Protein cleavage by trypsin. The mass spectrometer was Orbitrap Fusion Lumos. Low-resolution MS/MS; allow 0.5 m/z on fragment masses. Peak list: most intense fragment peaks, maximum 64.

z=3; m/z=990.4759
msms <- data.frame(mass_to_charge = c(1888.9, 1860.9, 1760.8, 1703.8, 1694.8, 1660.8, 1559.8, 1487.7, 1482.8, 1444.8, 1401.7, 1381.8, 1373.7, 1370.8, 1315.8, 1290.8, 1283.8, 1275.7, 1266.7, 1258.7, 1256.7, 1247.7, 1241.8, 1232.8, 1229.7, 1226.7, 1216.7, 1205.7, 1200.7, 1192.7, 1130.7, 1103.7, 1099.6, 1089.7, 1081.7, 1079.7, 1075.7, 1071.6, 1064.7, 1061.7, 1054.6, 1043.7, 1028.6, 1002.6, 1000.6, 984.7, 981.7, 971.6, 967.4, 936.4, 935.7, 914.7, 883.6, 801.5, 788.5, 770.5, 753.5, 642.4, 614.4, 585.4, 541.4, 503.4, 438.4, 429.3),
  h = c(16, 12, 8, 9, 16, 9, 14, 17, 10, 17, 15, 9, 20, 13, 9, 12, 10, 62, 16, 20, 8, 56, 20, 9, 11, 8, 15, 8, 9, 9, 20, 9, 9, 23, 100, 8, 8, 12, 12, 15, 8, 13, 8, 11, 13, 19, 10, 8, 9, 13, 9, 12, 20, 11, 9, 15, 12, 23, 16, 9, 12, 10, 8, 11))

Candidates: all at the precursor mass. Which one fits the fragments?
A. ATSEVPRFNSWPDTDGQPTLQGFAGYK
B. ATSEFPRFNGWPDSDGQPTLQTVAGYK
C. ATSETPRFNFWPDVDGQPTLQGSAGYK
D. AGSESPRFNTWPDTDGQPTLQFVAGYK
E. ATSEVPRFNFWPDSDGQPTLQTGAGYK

Which one? A, ATSEVPRFNSWPDTDGQPTLQGFAGYK. Matches (b and y ions) = 23 for A, 7 for B, 4 for C, 4 for D and 8 for E.

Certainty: 99%
Peak identities: 438.4 (y4), 642.4 (y6 +GF), 770.5 (y7 +Q), 883.6 (y8 +L), 1081.7 (y10 +PT), 541.4 (y10²⁺), 1381.8 (y13 +DGQ), 1482.8 (y14 +T), 1694.8 (y16 +PD), 1241.8 (y22²⁺), 1002.6 (b9), 1089.7 (b10 +S), 1275.7 (b11 +W), 1487.7 (b13 +PD), 1703.8 (b15 +TD), 1760.8 (b16 +G), 1888.9 (b17 +Q), 753.5 (y7-NH3), 1064.7 (y10-NH3), 1232.8 (y22-H2O²⁺), 1071.6 (b10-H2O), 1258.7 (b11-NH3), 1247.7 (a11), 585.4 (y5 or b6), 1266.7 (y12 or b23²⁺)